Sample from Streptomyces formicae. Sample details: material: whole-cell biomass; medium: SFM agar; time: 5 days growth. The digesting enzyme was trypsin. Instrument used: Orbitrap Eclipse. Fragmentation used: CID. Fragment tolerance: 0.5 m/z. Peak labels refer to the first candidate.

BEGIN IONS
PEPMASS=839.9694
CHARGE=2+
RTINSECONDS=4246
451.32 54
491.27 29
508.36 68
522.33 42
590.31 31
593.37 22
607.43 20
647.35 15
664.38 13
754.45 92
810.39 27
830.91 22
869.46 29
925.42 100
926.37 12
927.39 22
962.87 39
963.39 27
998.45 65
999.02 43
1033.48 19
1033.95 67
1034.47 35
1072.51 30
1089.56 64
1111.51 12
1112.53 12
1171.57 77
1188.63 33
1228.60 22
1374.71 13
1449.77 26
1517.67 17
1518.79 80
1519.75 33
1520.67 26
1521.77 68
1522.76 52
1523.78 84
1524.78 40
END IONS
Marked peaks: y1 +K(tmtpro) 451.32, y2 +G 508.36, y3 +V 607.43, y4 +F 754.45, y5 +D 869.46, y7 +GY 1089.56, y8 +V 1188.63, b2 +(tmtpro)-GE 491.27, b3 +V 590.31, b4 +G 647.35, b5 +Y 810.39, b6 +D 925.42, b7 +F 1072.51, b8 +V 1171.57, b9 +G 1228.60, precursor-H2O^2 830.91, b6 iso1 926.37
Potential peptides:
1) (tmtpro)-GEVGYDFVGK(tmtpro) - 99%
Mods: a TMTpro tag on the N-terminus and a TMTpro tag on K10
Molecular formula: C65[13C]14H121N13[15N]4O22
Bonds covered: 8 of 9
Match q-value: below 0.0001
Measured neutral mass: 1677.924 Da